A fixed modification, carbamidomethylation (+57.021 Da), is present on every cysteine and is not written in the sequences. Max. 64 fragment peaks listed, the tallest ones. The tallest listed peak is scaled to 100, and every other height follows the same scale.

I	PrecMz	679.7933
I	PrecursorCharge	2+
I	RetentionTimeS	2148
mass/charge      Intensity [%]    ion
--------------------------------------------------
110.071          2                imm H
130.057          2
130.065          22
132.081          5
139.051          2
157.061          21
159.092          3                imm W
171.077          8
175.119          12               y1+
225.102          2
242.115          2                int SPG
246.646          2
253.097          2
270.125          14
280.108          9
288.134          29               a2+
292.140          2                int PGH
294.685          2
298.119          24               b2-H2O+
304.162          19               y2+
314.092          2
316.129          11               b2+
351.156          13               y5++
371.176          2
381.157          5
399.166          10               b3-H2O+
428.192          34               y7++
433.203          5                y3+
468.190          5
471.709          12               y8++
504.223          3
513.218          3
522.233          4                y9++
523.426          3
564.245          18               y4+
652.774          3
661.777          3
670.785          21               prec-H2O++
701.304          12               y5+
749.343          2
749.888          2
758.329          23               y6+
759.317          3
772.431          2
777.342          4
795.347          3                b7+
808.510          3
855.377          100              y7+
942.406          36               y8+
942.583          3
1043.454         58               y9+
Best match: EWTSPGHMEER (prob. 99%)
Molecular formula: C57H83N17O20S; Calculated monoisotopic mass: 1357.5721 Da; Bond coverage: 9 of 10; From protein: Serpin B13 (SERPINB13, Q9UIV8); Location: 269-279; Species: Homo sapiens; Order not fixed by the main ion series: E1-W2

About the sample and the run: This sample is of Homo sapiens origin. The peptide ions were fragmented by HCD.